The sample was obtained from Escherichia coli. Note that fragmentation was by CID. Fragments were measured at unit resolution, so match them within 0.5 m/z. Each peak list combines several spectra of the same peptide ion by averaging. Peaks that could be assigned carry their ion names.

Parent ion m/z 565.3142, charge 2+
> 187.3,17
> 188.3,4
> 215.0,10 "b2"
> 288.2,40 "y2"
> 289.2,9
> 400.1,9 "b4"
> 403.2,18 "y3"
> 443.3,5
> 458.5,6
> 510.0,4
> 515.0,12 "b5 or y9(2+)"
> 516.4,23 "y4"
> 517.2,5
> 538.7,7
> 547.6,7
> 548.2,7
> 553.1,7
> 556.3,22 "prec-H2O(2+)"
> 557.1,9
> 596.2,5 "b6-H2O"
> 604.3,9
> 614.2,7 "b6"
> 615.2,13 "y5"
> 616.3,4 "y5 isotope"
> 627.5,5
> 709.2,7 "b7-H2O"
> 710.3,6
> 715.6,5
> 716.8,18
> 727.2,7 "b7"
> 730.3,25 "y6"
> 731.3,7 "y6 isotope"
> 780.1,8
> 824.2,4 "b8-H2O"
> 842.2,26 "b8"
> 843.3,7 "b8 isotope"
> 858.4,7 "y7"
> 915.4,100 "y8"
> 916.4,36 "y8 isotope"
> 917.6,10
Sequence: TLGQDVIDIR (99%)
Elemental formula: C48H84N14O17; Theoretical neutral mass: 1128.6139 Da; Intensity explained: 73%; Source protein: Citrate synthase (gltA, P0ABH7); Taxon: Escherichia coli; Order not fixed by the main ion series: T1-L2, I9-R10